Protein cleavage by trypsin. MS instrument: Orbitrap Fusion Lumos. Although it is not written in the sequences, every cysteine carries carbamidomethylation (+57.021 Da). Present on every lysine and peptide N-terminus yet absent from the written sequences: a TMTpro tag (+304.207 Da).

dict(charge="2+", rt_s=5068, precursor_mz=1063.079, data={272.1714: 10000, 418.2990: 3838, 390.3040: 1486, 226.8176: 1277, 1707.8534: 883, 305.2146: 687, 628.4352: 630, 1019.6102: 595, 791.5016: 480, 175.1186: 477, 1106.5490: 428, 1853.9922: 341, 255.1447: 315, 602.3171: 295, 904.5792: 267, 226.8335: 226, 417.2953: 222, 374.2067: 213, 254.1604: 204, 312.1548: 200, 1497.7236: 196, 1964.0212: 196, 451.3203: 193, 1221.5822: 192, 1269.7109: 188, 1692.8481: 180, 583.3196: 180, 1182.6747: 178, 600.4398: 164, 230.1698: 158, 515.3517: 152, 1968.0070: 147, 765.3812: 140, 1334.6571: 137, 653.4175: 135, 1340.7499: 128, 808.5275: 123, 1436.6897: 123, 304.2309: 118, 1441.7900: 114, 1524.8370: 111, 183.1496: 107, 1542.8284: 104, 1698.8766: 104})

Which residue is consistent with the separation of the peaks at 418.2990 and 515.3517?
The gap equals 97.0527 and corresponds to proline (P), which has a residue mass of 97.0528.

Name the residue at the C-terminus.
Arginine (R)

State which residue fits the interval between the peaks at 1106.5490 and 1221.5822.
For a gap of 115.0332, the match is aspartate (D), with residue mass 115.0269.

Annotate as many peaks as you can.
  175.1186 y1
  272.1714 y2
  583.3196 y5
  1106.5490 y10
  1221.5822 y11
  1334.6571 y12
  1497.7236 y13
  1707.8534 y15
  418.2990 b1
  515.3517 b2
  628.4352 b3
  791.5016 b4
  904.5792 b5
  1019.6102 b6
  1182.6747 b7
  1269.7109 b8
  1340.7499 b9
  1441.7900 b10
  1542.8284 b11
  1853.9922 b14
  254.1604 y2-H2O
  255.1447 y2-NH3
  1524.8370 b11-H2O
  390.3040 a1
  600.4398 a3
  312.1548 int. PVD
  374.2067 int. PIY
  602.3171 int. PIYLD
  765.3812 int. PIYLDY
  305.2146 whole tag

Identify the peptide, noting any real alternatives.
{"LPIYLDYSATTPVDPR": "99%"}